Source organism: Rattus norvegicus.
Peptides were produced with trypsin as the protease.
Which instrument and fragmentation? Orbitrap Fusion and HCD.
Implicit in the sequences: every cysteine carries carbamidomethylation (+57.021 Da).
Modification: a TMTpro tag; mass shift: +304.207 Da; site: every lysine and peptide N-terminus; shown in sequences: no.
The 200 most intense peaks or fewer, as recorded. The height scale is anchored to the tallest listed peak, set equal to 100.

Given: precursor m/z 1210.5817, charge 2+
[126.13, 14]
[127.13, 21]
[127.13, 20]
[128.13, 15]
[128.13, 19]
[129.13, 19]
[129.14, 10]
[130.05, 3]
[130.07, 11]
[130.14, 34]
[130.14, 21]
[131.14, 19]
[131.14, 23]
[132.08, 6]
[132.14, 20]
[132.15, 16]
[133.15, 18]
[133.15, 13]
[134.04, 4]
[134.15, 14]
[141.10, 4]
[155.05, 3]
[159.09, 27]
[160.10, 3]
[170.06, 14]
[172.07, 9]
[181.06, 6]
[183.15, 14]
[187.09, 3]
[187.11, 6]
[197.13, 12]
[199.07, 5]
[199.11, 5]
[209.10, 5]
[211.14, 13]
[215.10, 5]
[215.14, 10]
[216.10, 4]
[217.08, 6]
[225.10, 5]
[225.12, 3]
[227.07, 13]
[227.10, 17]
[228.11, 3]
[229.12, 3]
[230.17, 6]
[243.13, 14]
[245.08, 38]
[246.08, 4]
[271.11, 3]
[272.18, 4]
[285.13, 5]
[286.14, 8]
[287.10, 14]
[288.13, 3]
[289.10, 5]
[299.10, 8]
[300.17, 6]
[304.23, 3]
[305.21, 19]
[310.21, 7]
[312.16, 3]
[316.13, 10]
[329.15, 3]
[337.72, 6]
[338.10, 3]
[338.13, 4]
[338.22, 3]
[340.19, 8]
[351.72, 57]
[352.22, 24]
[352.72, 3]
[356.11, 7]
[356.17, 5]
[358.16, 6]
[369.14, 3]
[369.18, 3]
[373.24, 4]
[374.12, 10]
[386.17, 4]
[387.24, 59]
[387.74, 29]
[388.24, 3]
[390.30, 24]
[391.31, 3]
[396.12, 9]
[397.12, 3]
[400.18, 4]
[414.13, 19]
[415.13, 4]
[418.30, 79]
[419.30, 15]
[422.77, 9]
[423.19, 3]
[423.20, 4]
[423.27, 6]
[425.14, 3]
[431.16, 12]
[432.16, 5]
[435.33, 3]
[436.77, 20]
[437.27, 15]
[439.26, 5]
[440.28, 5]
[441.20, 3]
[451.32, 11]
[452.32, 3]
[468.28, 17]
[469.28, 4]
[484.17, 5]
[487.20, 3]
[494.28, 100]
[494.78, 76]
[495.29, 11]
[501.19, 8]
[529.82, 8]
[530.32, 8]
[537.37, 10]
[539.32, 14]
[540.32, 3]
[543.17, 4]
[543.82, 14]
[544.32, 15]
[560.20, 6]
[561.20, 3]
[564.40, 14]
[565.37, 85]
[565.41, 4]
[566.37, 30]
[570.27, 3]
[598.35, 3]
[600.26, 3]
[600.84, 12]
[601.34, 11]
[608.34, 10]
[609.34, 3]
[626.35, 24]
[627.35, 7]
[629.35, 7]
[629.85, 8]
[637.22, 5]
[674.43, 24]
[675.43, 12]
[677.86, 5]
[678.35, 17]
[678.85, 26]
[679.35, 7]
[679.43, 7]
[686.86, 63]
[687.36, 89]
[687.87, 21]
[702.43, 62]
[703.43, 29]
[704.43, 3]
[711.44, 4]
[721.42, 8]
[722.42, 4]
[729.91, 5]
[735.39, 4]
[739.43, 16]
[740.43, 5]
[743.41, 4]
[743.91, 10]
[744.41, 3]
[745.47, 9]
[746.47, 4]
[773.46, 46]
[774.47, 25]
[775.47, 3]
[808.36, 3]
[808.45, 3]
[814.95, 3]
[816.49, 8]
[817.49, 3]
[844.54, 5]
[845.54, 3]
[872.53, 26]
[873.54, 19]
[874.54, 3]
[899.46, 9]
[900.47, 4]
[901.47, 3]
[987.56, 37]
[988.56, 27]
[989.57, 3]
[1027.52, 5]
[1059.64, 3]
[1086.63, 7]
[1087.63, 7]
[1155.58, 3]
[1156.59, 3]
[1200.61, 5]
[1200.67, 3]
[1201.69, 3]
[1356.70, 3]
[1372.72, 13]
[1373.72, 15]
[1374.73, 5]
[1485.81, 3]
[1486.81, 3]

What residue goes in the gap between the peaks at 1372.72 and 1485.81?
The observed gap, 113.09, agrees with the residue mass of leucine or isoleucine (L/I), 113.08.

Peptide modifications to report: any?
No, none.

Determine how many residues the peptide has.
A total of 18 residues.

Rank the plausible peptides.
LFHAVDVNGDIWEDEIED, probability 0.99

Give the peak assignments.
reporter at 126.13, reporter at 127.13, reporter at 127.13, reporter at 128.13, reporter at 128.13, reporter at 129.13, reporter at 129.14, reporter at 130.14, reporter at 130.14, reporter at 131.14, reporter at 131.14, reporter at 132.14, reporter at 132.15, reporter at 133.15, reporter at 133.15, reporter at 134.15, Imm-W at 159.09, Imm-W 13C at 160.10, y2-H2O at 245.08, y2-H2O 13C at 246.08, AVD internal at 286.14, NGD internal at 287.10, intact tag at 305.21, DVN internal at 329.15, EDE-H2O internal at 356.11, FHA internal at 356.17, y3-H2O at 358.16, EDE internal at 374.12, DVNG internal at 386.17, a1 at 390.30, a1 13C at 391.31, NGDI internal at 400.18, b1 at 418.30, b1 13C at 419.30, HAVD internal at 423.20, WED internal at 431.16, WED internal 13C at 432.16, y4-H2O at 487.20, a2 at 537.37, WEDE internal at 560.20, WEDE internal 13C at 561.20, b2 at 565.37, b2 13C at 566.37, b9++ at 629.35, b9++ 13C at 629.85, a3 at 674.43, a3 13C at 675.43, b10-H2O++ at 677.86, b10-NH3++ at 678.35, b10-NH3++ 13C at 678.85, b10-NH3++ 13C2 at 679.35, b10++ at 686.86, b10++ 13C at 687.36, b10++ 13C2 at 687.87, b3 at 702.43, b3 13C at 703.43, b3 13C2 at 704.43, b11++ at 743.41, a4 at 745.47, a4 13C at 746.47, b4 at 773.46, b4 13C at 774.47, b4 13C2 at 775.47, a5 at 844.54, a5 13C at 845.54, b5 at 872.53, b5 13C at 873.54, b5 13C2 at 874.54, b6 at 987.56, b6 13C at 988.56, b6 13C2 at 989.57, b7 at 1086.63, b7 13C at 1087.63, b8 at 1200.67, b8 13C at 1201.69, b10 at 1372.72, b10 13C at 1373.72, b10 13C2 at 1374.73, b11 at 1485.81, b11 13C at 1486.81